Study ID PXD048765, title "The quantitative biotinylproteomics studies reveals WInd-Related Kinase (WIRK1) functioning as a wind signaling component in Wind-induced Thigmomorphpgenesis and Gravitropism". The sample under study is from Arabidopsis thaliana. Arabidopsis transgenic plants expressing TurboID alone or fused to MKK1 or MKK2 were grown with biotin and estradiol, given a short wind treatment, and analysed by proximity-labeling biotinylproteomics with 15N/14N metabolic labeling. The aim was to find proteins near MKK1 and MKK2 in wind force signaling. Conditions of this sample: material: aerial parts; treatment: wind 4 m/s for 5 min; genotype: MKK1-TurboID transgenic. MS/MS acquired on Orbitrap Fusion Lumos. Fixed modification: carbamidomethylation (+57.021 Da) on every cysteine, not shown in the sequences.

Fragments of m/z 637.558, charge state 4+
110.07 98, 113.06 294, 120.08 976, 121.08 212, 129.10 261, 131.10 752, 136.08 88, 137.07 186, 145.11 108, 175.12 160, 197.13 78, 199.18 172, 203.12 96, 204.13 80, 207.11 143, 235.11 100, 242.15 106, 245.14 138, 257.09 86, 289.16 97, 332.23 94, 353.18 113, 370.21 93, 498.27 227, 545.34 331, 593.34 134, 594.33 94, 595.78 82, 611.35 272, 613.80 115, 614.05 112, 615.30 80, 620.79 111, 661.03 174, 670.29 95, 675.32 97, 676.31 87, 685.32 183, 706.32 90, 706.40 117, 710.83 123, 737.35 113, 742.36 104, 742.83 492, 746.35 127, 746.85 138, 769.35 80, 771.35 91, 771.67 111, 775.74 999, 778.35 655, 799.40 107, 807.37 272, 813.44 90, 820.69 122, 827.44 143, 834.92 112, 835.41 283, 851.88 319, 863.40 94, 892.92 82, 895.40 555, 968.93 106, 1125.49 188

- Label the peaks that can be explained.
  204.13 [y2 +GK] | 332.23 [y3 +K] | 620.79 [y12(2+)] | 685.32 [y13(2+) +E] | 742.83 [y14(2+) +D] | 778.35 [y15(2+) +A] | 851.88 [y16(2+) +F] | 895.40 [y17(2+) +S] | 968.93 [y18(2+) +F] | 242.15 [b2 +QI] | 370.21 [b3 +Q] | 498.27 [b4 +Q] | 611.35 [b5 +L] | 129.10 [y1-H2O] | 676.31 [y13-H2O(2+)] | 710.83 [y14-CH4SO(2+)] | 746.35 [y15-CH4SO(2+)] | 863.40 [y17-CH4SO(2+)] | 353.18 [b3-NH3] | 593.34 [b5-H2O] | 594.33 [b5-NH3] | 827.44 [b7-H2O] | 120.08 [immonium F] | 746.85 [y15-CH4SO(2+) iso1]

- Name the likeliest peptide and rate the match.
  QIQQLFSFADEM[+15.9949]SGSKAESDKGK (confidence 99%)

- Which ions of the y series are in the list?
  y2, y3, y12, y13, y14, y15, y16, y17 and y18.

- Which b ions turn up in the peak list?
  b2, b3, b4 and b5.